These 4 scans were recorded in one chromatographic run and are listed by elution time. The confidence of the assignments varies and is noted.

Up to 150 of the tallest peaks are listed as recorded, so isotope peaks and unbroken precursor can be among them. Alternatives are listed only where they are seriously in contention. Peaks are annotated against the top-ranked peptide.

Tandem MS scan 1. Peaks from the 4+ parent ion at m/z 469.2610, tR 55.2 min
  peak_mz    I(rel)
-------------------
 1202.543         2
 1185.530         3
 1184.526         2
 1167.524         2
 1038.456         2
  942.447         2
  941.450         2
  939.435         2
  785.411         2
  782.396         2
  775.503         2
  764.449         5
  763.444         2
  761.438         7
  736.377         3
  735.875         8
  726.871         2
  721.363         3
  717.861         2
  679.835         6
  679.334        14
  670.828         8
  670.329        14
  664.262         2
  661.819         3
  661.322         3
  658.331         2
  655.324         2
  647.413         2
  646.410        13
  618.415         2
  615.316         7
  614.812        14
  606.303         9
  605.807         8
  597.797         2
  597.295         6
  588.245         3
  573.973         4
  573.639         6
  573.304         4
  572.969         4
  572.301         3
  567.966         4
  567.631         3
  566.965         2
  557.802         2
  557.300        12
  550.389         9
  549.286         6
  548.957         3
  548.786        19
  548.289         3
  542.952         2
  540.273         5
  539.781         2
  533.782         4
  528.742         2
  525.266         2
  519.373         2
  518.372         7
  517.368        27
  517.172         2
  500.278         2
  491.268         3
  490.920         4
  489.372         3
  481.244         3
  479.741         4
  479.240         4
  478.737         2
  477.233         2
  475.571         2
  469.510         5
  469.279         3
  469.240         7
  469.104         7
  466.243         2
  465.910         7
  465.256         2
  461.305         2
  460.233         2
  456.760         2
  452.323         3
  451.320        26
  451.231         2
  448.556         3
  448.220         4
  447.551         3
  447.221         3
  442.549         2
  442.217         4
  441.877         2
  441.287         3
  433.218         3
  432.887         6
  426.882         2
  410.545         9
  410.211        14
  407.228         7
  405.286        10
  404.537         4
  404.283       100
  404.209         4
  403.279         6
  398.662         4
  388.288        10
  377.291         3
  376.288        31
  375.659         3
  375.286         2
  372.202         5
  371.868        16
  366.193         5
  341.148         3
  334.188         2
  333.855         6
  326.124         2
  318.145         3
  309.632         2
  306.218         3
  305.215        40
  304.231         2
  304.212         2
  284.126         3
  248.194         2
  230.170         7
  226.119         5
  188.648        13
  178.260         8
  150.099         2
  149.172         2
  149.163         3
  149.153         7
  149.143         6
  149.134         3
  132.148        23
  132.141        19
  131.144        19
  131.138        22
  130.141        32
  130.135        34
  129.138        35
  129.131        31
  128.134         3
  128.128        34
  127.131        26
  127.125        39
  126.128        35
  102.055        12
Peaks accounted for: no assignments
Suggested sequence: unknown

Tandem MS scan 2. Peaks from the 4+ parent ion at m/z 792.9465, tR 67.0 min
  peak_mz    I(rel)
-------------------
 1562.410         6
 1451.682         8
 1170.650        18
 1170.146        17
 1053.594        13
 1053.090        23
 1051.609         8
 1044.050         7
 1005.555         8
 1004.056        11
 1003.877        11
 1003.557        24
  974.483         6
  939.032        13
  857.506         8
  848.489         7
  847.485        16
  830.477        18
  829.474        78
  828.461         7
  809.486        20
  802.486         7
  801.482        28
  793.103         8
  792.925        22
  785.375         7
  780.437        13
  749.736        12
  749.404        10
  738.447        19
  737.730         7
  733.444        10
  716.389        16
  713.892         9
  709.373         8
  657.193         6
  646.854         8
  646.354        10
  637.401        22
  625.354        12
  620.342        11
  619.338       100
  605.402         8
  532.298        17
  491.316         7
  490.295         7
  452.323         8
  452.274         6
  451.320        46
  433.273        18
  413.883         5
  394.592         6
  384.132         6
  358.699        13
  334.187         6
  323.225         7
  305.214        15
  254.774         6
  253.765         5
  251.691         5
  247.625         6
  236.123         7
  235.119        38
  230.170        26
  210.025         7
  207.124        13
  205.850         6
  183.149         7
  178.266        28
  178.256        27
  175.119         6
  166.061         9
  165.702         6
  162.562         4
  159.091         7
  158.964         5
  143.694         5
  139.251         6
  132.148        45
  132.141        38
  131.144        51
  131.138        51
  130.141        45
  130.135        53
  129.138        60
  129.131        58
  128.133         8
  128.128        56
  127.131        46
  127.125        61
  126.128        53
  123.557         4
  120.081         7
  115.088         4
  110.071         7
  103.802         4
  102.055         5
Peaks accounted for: 102.055 is imm. E, 110.071 is imm. H, 126.128 is reporter, 127.125 is reporter, 127.131 is reporter, 128.128 is reporter, 128.133 is reporter, 129.131 is reporter, 129.138 is reporter, 130.135 is reporter, 130.141 is reporter, 131.138 is reporter, 131.144 is reporter, 132.141 is reporter, 132.148 is reporter, 159.091 is imm. W, 207.124 is internal PH-CO, 235.119 is internal PH, 236.123 is internal PH isotope, 305.214 is tag ion, 334.187 is internal PHV, 433.273 is b1, 451.320 is y1, 452.323 is y1 isotope, 490.295 is b2, 532.298 is b7++, 619.338 is b3, 620.342 is b3 isotope, 637.401 is y2, 646.354 is b9++, 646.854 is b9++ isotope, 716.389 is b4, 738.447 is y3, 749.404 is b14+++, 749.736 is b14+++ isotope, 780.437 is y14+++, 801.482 is a5, 802.486 is a5 isotope, 809.486 is y4, 829.474 is b5, 830.477 is b5 isotope, 857.506 is y9++, 939.032 is y10++, 1003.557 is y11++, 1004.056 is y11++ isotope, 1051.609 is y6, 1053.090 is y12++, 1053.594 is y12++ isotope, 1170.146 is y14++, 1170.650 is y14++ isotope
Suggested sequence: [TMTpro]-QGEPIPHVEYTK[TMTpro]EEIATWK[TMTpro] via the M+1 peak
Certainty: 99%
Also possible: none in contention

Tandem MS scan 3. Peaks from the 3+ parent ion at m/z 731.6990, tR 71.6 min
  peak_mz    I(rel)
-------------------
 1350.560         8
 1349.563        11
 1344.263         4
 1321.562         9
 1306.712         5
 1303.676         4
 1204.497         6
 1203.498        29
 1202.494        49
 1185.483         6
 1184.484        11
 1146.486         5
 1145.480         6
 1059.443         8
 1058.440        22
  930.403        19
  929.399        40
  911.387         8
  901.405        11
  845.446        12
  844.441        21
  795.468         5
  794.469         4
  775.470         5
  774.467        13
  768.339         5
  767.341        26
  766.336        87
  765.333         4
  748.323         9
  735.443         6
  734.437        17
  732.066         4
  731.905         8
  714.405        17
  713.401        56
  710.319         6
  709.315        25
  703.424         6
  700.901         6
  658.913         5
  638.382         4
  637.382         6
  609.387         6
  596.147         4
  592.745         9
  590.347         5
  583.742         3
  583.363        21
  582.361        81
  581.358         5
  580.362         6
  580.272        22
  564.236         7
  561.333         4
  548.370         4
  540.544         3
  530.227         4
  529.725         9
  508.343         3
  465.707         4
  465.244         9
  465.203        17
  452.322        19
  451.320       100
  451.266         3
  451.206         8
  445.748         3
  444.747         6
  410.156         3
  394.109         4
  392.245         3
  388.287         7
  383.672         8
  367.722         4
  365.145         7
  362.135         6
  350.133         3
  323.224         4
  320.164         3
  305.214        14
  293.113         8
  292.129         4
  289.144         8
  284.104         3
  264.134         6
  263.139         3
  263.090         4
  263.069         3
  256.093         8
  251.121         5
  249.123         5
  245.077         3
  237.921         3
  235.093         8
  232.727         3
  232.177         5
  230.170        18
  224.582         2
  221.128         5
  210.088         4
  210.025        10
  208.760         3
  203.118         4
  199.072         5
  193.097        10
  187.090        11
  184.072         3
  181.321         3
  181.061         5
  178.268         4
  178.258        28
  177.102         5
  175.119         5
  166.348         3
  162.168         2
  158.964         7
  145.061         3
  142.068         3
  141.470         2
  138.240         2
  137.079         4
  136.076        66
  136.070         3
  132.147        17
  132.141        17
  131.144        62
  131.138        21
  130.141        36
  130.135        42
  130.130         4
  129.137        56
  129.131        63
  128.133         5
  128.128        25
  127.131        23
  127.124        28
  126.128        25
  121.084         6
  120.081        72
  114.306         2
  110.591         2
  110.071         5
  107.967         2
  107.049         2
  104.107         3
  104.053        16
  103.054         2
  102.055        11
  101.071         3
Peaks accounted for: 102.055 is imm. E, 104.053 is imm. M, 126.128 is reporter, 127.124 is reporter, 127.131 is reporter, 128.128 is reporter, 128.133 is reporter, 129.131 is reporter, 129.137 is reporter, 130.130 is reporter, 130.135 is reporter, 130.141 is reporter, 131.138 is reporter, 131.144 is reporter, 132.141 is reporter, 132.147 is reporter, 305.214 is tag ion, 367.722 is y4++, 451.320 is y1, 452.322 is y1 isotope, 580.362 is y2, 590.347 is b3, 637.382 is y3, 638.382 is y3 isotope, 703.424 is b4, 734.437 is y4, 735.443 is y4 isotope, 774.467 is b5, 775.470 is b5 isotope
Suggested sequence: [TMTpro]-GLDIAM[Oxidation]MDMC[Carbamidomethyl]PGEK[TMTpro] via the M+1 peak
Certainty: 30%
Also possible: [TMTpro]-GLDIAMM[Oxidation]DMC[Carbamidomethyl]PGEK[TMTpro] via the M+1 peak [25%]; [TMTpro]-GLDIAMMDM[Oxidation]C[Carbamidomethyl]PGEK[TMTpro] via the M+1 peak [15%]

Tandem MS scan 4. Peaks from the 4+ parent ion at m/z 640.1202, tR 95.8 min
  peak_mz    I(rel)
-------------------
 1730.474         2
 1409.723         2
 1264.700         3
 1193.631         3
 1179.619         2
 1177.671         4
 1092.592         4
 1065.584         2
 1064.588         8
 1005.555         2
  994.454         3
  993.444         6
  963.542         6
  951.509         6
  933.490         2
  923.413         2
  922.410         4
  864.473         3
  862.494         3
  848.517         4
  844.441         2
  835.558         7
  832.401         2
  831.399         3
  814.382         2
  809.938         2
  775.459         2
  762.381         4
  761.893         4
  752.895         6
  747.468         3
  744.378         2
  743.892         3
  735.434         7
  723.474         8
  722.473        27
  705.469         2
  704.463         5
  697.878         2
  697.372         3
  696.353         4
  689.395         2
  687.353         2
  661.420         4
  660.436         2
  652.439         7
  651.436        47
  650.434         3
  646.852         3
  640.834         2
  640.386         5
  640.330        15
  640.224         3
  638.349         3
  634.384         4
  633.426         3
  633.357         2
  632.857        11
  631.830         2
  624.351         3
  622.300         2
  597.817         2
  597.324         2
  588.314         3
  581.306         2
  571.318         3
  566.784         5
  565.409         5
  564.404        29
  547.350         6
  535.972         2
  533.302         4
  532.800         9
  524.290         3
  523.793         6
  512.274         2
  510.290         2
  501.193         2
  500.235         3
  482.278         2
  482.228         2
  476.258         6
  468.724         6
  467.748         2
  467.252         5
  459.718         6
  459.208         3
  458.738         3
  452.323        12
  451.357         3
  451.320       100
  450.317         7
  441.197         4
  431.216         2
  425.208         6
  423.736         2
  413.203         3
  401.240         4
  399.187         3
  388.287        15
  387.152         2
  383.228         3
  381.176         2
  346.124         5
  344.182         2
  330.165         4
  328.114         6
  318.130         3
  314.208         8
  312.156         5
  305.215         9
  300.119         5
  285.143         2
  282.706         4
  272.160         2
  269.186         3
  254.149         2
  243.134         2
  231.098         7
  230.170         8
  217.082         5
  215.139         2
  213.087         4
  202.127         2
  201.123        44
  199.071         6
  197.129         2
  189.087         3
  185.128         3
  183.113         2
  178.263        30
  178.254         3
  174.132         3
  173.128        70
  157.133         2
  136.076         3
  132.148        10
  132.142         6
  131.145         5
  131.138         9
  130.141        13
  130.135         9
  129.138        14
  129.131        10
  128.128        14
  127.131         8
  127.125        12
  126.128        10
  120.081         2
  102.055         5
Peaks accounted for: 102.055 is imm. E, 126.128 is reporter, 127.125 is reporter, 127.131 is reporter, 128.128 is reporter, 129.131 is reporter, 129.138 is reporter, 130.135 is reporter, 130.141 is reporter, 131.138 is reporter, 131.145 is reporter, 132.142 is reporter, 132.148 is reporter, 157.133 is internal IA-CO, 173.128 is a2, 174.132 is a2 isotope, 183.113 is b2-H2O, 185.128 is internal IA, 189.087 is internal TS, 199.071 is internal SE-H2O, 201.123 is b2, 202.127 is b2 isotope, 213.087 is internal ET-H2O, 215.139 is internal EI-CO, 217.082 is internal SE, 231.098 is internal ET, 243.134 is internal EI, 254.149 is internal IAS-H2O, 272.160 is internal IAS, 282.706 is y2++, 300.119 is internal SET-H2O, 305.215 is tag ion, 312.156 is internal ISE-H2O, 314.208 is b3, 318.130 is internal SET, 328.114 is internal DTE-H2O, 330.165 is internal ISE, 344.182 is internal TEI, 346.124 is internal DTE, 383.228 is b4-H2O, 401.240 is b4, 431.216 is internal ISET, 451.320 is y1, 452.323 is y1 isotope, 459.208 is internal IDTE, 512.274 is b5-H2O, 547.350 is internal NK[TMTpro], 564.404 is y2, 565.409 is y2 isotope, 632.857 is b9++, 633.357 is b9++ isotope, 633.426 is y3-H2O, 634.384 is internal SNK[TMTpro], 651.436 is y3, 652.439 is y3 isotope, 660.436 is internal NK[TMTpro]I, 661.420 is internal K[TMTpro]ID, 689.395 is b10++, 704.463 is y4-H2O, 705.469 is y4-H2O isotope, 722.473 is y4, 723.474 is y4 isotope, 735.434 is internal TSNK[TMTpro], 747.468 is internal SNK[TMTpro]I, 775.459 is internal NK[TMTpro]ID, 835.558 is y5, 1264.700 is b9
Suggested sequence: SIISETSNK[TMTpro]IDTEIASLK[TMTpro]
Certainty: 99%
Also possible: none in contention

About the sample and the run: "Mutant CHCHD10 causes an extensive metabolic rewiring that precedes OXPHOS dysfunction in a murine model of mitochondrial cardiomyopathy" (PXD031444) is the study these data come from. Material from Mus musculus was analysed. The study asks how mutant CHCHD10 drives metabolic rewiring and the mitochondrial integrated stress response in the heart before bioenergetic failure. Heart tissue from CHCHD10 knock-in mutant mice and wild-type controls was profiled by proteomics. Experimental condition: material: heart. Protein digestion was performed with trypsin. The fragmentation method was HCD, and the measurements were made on Orbitrap Fusion Lumos.